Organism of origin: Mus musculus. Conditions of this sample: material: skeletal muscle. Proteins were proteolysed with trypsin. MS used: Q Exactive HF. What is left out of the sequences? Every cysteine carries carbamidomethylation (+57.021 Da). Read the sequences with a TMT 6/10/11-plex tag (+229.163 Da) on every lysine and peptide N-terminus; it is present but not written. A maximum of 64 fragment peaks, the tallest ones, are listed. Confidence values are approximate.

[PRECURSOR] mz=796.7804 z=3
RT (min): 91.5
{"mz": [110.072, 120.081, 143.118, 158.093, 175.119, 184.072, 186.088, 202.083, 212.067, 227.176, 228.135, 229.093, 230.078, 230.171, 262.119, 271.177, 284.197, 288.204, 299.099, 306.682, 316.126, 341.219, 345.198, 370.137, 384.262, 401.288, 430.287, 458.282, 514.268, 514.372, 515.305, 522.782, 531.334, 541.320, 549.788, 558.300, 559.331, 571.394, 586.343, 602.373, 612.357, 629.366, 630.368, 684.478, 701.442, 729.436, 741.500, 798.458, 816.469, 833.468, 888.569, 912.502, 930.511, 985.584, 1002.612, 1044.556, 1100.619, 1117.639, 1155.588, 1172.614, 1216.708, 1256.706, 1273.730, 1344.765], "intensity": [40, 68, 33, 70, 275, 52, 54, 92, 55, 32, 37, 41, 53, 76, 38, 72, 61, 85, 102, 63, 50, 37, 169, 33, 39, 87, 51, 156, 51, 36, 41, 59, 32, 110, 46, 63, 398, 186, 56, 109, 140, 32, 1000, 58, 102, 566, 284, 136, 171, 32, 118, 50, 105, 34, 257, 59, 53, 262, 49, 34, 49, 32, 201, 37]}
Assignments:
175.12 y1 +R
288.20 y2 +L
401.29 y3 +L
514.37 y4 +L
571.39 y5 +G
684.48 y6 +L
741.50 y7 +G
888.57 y8 +F
1002.61 y9 +N
1117.64 y10 +D
1216.71 y11 +V
1273.73 y12 +G
1344.77 y13 +A
345.20 b1 +D
458.28 b2 +L
559.33 b3 +T
630.37 b4 +A
729.44 b5 +V
816.47 b6 +S
930.51 b7 +N
1044.56 b8 +N
1172.61 b10 +AG
158.09 y1-17
271.18 y2-17
384.26 y3-17
985.58 y9-17
1100.62 y10-17
1256.71 y12-17
541.32 b3-18
612.36 b4-18
798.46 b6-18
912.50 b7-18
1155.59 b10-17
430.29 a2
531.33 a3
602.37 a4
701.44 a5
184.07 int(SN-18)
186.09 int(NA)
202.08 int(SN)
227.18 int(LL)
228.14 int(AGV)
229.09 int(NN)
230.08 int(DN)
262.12 int(NF)
284.20 int(LGL)
316.13 int(SNN)
341.22 int(GLGL)
120.08 immonium F
230.17 tag ion
Assignment: DLTAVSNNAGVDNFGLGLLLR
Estimated probability: 0.99
Chemical formula: C102[13C]4H175N28[15N]O33
Mass error: +7.6 ppm
Share of listed intensity explained: 90%
Taxon: Mus musculus